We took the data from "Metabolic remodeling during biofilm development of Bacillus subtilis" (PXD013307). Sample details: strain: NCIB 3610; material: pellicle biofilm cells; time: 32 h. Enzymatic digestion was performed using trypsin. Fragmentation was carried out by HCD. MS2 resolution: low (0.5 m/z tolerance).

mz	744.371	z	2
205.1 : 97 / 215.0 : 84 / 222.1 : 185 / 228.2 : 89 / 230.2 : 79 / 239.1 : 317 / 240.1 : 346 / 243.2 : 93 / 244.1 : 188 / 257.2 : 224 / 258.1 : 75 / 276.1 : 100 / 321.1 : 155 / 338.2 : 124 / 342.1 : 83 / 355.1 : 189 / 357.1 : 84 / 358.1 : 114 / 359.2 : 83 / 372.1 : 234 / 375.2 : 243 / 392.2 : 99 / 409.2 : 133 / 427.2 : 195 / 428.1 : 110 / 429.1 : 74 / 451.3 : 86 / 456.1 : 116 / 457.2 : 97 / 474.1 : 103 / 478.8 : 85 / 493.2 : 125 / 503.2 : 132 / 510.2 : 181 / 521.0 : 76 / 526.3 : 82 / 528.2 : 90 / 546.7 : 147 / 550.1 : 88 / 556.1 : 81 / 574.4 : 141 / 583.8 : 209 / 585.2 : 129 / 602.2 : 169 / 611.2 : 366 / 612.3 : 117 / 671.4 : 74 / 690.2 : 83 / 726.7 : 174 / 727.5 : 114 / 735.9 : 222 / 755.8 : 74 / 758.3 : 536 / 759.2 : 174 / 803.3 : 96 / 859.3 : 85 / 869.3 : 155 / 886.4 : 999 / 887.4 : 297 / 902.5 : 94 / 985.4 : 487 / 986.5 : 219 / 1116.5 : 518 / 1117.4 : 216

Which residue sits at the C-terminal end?
Arginine, written R.

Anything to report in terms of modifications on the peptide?
No reportable modification.

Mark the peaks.
y2 +YR (338.2) | y3 +A (409.2) | y4 +T (510.2) | y5 +T (611.2) | y6 +F (758.3) | y7 +Q (886.4) | y8 +V (985.4) | y9 +M (1116.5) | b2 +KQ (257.2) | b3 +D (372.1) | b4 +M (503.2) | b5 +V (602.2) | y2-17 (321.1) | y3-17 (392.2) | y7-17 (869.3) | y11-18^2 (671.4) | b2-18 (239.1) | b2-17 (240.1) | b3-17 (355.1) | b5-17 (585.2) | b7-18 (859.3) | y4-17 or y8^2 (493.2) | y5 13C (612.3) | y6 13C (759.2) | y7 13C (887.4) | y8 13C (986.5) | y9 13C (1117.4)

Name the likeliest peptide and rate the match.
* KQDMVQFTTAYR (0.99)

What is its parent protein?
Methylglyoxal synthase (mgsA, P42980), residues 12 to 23.

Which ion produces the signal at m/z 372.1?
At m/z 372.1 the ion is b3, which denotes the first 3 residues (KQD), charge 1+.

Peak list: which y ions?
y2, y3, y4, y5, y6, y7, y8 and y9.

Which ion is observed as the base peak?
The identity of the m/z 886.4 peak is y7: the last 7 residues (QFTTAYR), charge 1+.